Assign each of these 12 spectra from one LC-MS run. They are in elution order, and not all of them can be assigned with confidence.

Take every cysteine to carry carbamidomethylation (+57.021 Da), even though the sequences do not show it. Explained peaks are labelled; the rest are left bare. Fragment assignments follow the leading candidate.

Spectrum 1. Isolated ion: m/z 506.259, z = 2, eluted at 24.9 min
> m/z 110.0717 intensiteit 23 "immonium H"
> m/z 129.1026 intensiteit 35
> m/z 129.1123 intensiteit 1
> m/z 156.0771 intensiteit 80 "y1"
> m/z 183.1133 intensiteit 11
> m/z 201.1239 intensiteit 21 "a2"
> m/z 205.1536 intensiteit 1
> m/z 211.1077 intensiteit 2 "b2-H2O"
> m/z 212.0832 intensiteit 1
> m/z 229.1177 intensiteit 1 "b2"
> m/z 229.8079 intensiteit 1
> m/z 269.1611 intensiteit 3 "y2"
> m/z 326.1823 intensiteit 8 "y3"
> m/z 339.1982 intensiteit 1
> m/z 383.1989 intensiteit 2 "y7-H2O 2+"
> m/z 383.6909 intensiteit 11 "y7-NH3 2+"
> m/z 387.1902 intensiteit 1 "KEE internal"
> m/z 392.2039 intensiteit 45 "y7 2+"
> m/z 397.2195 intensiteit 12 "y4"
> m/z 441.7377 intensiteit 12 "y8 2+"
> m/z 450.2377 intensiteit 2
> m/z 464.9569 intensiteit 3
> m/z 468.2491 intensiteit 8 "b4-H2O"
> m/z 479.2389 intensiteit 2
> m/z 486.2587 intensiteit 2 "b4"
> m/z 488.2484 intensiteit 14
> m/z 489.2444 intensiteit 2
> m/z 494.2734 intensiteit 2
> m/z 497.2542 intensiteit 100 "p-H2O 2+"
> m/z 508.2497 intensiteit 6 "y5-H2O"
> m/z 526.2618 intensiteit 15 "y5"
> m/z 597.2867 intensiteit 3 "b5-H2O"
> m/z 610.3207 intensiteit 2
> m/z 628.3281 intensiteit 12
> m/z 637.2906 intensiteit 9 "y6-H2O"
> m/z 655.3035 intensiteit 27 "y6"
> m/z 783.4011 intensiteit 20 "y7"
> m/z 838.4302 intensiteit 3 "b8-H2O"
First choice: EVKEEAGLH - 0.99

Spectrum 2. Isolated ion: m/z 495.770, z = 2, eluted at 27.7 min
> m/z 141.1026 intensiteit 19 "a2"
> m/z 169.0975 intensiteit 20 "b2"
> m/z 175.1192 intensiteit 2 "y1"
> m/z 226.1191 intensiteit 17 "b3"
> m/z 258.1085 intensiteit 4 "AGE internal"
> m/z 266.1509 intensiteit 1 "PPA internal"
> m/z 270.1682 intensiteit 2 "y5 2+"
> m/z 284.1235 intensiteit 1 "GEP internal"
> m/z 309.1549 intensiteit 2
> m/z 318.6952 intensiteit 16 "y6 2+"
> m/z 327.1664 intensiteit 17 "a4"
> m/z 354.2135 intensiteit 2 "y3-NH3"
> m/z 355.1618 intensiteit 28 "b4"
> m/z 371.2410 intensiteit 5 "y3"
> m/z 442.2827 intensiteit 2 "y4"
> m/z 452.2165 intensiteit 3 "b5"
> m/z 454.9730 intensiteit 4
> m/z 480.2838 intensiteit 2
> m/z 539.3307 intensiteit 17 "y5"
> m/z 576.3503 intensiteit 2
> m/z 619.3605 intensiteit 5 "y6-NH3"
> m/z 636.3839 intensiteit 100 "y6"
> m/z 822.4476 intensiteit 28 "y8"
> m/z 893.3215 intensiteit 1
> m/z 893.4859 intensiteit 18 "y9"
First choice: PAGEPPAPVR - 0.90

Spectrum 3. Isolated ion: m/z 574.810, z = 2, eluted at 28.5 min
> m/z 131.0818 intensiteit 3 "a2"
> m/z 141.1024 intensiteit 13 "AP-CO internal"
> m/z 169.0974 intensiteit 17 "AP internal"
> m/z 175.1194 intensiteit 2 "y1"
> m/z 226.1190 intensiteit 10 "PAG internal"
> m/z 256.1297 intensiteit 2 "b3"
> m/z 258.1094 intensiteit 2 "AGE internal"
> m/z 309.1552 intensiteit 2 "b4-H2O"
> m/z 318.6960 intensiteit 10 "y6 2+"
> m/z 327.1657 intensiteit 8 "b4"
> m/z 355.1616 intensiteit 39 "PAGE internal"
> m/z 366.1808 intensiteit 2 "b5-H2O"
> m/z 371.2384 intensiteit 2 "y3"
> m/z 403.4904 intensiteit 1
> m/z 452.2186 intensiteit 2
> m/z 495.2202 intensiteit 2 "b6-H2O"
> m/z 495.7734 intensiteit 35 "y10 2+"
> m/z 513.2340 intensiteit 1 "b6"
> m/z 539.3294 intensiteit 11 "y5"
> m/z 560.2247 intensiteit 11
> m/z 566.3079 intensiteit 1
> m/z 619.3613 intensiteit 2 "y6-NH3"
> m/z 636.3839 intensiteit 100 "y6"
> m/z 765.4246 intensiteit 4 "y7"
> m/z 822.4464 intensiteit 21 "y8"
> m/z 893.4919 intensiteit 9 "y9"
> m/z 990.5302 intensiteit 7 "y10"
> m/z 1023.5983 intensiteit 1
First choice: SAPAGEPPAPVR - 0.99

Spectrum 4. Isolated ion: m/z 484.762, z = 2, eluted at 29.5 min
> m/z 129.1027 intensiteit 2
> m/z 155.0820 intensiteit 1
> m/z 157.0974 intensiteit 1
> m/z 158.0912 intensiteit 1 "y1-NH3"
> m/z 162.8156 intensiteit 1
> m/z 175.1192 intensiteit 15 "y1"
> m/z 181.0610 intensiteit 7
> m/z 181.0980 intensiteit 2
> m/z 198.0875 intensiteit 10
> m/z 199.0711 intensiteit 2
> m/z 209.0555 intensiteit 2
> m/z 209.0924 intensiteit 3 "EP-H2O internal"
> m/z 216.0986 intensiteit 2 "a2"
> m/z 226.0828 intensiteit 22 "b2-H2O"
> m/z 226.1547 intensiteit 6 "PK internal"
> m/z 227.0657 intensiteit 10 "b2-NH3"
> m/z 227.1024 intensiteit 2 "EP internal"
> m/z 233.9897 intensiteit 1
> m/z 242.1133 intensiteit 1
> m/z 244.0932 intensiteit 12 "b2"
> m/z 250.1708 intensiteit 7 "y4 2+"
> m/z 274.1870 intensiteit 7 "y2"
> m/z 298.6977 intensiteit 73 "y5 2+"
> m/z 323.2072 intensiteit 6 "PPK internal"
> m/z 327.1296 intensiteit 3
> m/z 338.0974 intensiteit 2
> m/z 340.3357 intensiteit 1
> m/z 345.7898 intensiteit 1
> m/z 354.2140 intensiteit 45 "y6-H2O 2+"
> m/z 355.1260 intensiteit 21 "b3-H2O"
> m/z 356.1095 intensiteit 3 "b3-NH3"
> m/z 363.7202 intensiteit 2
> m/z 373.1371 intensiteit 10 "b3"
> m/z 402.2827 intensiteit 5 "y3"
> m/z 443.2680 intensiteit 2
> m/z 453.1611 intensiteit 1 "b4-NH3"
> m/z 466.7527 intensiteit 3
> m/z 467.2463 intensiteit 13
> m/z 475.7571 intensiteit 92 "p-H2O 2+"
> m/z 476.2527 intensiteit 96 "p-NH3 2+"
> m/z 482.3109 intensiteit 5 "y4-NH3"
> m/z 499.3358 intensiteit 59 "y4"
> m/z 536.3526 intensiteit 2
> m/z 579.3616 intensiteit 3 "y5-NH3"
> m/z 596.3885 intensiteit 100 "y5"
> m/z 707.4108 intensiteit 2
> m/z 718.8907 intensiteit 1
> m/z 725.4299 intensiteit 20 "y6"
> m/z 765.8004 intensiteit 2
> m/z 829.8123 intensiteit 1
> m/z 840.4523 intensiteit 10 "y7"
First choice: QDEPPKVR - 0.99

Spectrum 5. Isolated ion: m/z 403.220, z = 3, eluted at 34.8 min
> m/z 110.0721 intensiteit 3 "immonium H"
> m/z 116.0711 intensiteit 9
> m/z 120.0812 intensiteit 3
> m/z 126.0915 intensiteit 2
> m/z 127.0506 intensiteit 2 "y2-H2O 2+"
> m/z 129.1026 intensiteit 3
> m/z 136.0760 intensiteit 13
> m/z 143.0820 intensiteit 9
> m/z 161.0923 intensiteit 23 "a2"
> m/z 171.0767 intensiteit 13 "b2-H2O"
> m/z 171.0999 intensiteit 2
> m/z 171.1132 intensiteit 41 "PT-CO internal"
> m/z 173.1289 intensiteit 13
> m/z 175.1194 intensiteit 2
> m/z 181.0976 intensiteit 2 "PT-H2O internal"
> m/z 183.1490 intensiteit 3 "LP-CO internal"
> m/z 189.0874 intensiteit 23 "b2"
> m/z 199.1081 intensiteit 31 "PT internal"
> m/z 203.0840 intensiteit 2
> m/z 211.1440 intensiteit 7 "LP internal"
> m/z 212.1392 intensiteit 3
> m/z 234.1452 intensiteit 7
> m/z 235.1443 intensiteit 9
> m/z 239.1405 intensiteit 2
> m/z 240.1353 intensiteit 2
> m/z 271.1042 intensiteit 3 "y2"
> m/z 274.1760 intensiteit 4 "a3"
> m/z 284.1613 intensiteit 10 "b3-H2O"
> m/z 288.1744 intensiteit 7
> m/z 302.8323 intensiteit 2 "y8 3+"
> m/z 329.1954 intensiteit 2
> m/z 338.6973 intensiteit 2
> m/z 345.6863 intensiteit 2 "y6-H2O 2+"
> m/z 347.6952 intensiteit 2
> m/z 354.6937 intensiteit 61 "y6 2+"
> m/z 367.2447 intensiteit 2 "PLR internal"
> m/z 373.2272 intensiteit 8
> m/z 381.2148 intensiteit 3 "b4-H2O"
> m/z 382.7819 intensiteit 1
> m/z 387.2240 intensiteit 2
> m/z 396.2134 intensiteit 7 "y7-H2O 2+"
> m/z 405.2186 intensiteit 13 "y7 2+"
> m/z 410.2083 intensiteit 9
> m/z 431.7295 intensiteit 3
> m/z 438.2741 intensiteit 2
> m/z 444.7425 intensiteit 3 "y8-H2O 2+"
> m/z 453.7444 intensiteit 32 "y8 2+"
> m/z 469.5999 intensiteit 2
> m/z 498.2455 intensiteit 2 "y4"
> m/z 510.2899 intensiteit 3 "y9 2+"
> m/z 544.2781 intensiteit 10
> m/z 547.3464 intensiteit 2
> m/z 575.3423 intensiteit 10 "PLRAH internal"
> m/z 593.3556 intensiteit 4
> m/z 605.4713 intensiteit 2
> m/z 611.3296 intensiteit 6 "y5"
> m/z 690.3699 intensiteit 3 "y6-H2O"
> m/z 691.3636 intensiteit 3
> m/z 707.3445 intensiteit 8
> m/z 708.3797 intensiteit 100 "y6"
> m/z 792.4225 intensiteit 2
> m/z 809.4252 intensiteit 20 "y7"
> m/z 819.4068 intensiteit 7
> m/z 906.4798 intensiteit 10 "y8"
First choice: TSLPTPLRAHD - 0.99

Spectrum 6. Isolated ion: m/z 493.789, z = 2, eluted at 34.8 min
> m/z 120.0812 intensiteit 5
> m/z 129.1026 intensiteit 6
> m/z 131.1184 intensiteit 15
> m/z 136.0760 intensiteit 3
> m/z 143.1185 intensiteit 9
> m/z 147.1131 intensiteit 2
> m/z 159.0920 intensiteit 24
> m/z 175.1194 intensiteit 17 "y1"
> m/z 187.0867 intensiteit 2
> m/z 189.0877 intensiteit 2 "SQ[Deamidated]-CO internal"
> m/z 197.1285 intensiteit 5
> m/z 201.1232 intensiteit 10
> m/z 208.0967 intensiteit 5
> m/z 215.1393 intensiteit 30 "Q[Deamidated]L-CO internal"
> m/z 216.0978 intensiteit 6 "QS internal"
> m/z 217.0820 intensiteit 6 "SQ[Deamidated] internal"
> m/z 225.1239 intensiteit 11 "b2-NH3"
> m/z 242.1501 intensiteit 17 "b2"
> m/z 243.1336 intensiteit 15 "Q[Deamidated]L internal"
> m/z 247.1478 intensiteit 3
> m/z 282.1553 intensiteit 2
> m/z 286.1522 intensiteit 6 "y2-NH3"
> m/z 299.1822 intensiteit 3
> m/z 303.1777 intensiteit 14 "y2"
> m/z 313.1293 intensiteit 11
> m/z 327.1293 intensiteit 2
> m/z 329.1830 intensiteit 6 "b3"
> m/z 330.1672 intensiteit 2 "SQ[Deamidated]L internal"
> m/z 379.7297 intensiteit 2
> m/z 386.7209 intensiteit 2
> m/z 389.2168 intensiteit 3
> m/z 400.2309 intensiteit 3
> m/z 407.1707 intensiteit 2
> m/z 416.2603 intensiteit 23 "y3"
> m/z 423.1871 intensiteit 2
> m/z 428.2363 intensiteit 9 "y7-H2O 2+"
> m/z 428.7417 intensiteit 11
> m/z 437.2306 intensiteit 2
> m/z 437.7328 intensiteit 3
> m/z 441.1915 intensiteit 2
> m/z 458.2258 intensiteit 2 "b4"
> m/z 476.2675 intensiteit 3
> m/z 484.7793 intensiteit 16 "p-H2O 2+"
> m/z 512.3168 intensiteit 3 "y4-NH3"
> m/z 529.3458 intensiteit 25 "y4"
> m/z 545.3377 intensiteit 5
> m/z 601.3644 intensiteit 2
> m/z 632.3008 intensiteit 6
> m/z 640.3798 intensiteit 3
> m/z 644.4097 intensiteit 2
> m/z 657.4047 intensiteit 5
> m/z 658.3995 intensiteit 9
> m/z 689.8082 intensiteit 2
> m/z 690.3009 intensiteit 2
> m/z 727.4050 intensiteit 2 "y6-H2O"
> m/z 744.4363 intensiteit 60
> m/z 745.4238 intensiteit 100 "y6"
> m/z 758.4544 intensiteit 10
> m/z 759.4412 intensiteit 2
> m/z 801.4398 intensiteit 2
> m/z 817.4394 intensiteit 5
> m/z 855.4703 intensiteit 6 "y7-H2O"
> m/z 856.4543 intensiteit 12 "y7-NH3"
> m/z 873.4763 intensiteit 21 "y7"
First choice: LQSQ[Deamidated]LLQR - 0.55; else LQ[Deamidated]SQLLQR - 0.25; else LQSQLLQR at M+1 - 0.10

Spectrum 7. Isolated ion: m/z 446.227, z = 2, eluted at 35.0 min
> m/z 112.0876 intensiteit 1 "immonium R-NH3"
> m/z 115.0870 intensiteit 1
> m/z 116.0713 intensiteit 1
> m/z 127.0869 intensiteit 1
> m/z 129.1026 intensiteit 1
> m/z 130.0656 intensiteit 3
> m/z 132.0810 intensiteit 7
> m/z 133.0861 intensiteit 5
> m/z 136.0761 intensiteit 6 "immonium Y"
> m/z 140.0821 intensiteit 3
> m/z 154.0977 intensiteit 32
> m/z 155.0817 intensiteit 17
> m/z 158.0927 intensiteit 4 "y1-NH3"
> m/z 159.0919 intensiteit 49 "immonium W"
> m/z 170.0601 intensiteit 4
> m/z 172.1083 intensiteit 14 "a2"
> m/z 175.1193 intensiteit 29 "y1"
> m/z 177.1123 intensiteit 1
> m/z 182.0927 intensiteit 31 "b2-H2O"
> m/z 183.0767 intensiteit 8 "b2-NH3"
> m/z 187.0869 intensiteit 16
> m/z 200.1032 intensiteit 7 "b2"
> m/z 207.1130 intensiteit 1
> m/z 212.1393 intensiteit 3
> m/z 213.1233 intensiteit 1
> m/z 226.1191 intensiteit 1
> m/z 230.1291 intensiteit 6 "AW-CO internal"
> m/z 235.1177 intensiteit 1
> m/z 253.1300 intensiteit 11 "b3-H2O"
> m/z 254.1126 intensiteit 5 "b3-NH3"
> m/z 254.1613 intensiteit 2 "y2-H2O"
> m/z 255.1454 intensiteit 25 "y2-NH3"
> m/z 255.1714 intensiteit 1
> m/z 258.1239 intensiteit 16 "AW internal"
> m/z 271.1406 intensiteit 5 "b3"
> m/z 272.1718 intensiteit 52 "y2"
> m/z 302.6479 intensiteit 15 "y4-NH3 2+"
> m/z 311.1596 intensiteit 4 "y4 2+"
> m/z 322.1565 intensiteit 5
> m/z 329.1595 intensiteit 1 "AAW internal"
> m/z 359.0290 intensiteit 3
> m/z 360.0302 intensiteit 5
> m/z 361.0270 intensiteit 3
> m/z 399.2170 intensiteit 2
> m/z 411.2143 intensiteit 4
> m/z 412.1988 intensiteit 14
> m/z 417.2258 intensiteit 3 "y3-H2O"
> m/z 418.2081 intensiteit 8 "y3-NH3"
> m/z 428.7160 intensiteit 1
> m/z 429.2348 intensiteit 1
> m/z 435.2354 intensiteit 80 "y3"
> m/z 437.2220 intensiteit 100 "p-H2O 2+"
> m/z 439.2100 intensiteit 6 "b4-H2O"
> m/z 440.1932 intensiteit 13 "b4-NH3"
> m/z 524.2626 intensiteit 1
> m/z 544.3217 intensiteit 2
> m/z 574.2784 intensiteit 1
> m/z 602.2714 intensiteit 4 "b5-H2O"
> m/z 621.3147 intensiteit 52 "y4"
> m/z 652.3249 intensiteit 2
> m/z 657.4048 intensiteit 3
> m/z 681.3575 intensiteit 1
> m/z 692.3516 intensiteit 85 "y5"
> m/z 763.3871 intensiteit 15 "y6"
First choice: QAAWYPR - 0.99

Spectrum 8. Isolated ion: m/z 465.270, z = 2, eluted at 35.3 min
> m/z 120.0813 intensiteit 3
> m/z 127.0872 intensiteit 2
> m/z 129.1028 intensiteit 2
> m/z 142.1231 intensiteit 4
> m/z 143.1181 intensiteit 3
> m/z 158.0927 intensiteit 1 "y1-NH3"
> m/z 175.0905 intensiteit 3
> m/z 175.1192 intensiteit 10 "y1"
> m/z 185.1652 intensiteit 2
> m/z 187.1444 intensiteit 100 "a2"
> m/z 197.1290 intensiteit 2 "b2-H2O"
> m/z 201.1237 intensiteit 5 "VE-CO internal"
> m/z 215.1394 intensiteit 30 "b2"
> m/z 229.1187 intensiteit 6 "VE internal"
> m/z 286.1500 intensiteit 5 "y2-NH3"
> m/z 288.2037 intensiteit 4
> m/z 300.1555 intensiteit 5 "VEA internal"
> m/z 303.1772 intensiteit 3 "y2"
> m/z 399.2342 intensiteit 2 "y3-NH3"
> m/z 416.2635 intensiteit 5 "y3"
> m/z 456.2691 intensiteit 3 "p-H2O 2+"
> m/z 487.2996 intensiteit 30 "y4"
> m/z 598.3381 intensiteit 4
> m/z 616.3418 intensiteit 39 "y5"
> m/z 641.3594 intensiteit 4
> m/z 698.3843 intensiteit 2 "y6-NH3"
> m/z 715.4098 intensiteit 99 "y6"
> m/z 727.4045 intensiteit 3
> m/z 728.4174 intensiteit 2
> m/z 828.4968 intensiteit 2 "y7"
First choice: TIVEALQR - 0.90

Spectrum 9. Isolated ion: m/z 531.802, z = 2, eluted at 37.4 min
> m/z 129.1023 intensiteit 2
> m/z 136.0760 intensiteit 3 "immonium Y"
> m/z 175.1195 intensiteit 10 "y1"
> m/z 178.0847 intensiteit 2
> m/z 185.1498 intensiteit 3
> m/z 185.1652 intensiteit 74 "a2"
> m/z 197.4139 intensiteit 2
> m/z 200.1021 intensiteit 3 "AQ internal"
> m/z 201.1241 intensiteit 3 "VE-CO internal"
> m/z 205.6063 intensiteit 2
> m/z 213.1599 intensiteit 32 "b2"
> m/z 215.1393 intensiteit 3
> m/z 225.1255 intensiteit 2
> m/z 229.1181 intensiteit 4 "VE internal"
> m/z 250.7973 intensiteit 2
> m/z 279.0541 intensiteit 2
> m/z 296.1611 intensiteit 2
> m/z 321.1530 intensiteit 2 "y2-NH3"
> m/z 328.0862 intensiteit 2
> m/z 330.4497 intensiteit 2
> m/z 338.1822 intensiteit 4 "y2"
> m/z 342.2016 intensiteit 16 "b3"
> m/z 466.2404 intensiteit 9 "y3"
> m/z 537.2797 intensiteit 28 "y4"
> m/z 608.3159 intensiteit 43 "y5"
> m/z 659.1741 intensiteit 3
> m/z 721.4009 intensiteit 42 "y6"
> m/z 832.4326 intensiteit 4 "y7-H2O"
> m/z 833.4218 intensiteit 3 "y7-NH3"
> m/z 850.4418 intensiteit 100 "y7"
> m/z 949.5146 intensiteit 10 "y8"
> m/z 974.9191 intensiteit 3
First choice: LVELAAQYR - 0.99

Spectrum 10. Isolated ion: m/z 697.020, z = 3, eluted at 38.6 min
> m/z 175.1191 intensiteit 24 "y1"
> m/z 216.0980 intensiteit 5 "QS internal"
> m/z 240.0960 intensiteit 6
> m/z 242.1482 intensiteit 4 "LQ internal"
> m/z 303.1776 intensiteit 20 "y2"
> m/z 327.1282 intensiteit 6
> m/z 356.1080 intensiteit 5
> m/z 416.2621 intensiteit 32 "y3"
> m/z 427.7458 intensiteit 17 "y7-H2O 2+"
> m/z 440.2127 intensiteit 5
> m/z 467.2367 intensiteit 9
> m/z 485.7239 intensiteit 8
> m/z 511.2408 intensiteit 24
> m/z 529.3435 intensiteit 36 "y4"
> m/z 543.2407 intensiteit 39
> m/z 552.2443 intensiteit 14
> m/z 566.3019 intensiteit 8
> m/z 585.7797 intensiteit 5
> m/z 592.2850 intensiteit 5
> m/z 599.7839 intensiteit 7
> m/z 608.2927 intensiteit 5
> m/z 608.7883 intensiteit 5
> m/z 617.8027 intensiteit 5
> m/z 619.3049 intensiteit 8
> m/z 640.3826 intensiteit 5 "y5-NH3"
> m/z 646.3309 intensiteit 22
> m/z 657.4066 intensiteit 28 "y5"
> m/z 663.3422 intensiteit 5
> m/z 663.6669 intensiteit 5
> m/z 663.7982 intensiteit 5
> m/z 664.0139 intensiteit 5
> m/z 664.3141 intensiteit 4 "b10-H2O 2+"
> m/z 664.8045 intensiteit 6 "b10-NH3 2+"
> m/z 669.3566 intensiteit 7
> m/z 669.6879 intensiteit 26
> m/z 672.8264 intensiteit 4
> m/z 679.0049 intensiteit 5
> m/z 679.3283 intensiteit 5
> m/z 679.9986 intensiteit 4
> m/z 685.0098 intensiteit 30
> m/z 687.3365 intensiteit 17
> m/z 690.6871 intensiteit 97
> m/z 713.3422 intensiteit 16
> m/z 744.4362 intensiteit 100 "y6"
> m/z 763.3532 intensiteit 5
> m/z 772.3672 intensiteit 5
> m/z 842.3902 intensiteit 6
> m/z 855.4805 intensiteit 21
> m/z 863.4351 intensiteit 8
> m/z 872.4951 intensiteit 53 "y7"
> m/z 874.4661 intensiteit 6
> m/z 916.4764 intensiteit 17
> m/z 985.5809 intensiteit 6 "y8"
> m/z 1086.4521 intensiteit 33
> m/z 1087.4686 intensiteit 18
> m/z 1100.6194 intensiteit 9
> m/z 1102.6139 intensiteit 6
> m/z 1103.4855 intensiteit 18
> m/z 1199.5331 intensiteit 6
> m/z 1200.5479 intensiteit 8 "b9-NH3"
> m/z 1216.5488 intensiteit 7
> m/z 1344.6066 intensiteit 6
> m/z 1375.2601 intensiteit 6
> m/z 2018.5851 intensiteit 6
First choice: WWKVMEEDLQSQLLQR - 0.99

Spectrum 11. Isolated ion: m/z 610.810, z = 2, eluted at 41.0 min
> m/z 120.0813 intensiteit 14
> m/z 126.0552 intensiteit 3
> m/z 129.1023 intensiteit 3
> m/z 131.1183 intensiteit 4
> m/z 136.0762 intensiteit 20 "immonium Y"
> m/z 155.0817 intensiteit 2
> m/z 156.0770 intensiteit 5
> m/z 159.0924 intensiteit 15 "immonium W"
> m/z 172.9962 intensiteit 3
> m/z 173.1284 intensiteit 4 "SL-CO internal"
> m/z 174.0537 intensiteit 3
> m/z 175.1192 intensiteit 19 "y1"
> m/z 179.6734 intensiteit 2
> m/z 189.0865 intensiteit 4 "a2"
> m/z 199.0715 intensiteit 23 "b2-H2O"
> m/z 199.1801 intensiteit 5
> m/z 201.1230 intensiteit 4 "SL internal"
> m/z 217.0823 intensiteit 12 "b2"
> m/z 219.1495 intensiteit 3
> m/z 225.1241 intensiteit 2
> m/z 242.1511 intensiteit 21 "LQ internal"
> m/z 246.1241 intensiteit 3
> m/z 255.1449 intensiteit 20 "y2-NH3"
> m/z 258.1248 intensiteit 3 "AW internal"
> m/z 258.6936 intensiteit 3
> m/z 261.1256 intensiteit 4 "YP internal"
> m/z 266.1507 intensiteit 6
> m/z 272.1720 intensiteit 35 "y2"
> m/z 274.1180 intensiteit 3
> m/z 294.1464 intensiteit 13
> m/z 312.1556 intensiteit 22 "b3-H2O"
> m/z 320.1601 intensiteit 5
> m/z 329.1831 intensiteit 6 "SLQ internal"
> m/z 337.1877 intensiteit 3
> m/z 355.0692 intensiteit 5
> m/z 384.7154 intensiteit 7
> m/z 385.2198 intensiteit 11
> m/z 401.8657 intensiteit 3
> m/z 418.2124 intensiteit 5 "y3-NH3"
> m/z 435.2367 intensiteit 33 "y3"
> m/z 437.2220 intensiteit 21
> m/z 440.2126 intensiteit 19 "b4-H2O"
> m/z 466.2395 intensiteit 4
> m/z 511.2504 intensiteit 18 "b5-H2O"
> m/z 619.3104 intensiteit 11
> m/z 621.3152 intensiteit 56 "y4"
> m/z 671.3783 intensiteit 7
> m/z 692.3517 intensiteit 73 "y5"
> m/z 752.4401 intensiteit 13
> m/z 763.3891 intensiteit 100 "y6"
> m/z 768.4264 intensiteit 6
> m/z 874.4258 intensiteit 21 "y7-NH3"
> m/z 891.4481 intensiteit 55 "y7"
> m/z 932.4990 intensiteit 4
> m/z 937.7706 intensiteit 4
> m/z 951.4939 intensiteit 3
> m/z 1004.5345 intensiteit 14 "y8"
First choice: ESLQAAWYPR - 0.99

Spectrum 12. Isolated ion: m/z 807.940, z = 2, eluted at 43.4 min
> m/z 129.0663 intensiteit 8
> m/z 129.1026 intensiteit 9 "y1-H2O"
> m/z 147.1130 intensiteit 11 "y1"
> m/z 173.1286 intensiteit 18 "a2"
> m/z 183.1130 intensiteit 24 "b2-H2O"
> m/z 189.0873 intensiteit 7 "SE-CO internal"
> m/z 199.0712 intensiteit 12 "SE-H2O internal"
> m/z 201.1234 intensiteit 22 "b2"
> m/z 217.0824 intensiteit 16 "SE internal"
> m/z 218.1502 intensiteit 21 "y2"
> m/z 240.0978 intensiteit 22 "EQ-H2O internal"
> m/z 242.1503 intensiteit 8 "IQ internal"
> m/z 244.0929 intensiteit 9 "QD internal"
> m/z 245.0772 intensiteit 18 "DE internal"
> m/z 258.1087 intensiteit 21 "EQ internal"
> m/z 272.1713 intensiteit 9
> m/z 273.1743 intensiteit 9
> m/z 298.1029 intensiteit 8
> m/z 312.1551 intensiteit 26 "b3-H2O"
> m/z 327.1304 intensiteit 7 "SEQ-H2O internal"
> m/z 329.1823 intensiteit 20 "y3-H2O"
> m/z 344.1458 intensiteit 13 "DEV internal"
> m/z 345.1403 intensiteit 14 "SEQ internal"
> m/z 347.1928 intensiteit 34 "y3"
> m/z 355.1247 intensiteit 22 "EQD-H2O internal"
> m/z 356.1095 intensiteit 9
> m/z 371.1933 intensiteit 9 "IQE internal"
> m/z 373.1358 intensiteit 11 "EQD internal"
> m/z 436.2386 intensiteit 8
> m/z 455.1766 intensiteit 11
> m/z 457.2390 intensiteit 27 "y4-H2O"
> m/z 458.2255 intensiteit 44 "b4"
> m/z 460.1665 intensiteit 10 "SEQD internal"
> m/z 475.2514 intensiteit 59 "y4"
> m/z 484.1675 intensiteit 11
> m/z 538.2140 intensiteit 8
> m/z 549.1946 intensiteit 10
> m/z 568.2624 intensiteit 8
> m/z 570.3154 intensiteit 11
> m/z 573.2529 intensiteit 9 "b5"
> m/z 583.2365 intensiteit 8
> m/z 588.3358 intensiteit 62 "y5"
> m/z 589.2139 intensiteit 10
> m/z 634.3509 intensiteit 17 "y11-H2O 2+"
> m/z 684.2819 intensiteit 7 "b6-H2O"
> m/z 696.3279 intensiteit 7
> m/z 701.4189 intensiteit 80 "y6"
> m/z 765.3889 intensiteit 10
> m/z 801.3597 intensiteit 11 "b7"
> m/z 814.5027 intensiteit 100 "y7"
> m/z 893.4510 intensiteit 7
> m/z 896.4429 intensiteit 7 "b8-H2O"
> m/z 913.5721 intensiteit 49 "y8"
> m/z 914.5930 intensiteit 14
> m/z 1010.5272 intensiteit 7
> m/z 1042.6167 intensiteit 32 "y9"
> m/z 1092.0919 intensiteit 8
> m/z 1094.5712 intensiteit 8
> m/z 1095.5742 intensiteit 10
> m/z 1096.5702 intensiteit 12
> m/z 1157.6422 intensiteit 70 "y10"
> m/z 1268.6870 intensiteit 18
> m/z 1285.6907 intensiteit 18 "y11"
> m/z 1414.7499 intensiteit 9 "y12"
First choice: LSEQDEVLLIQEAK - 0.90

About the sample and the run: The sample was sourced from Homo sapiens. Precursor fragmentation: HCD.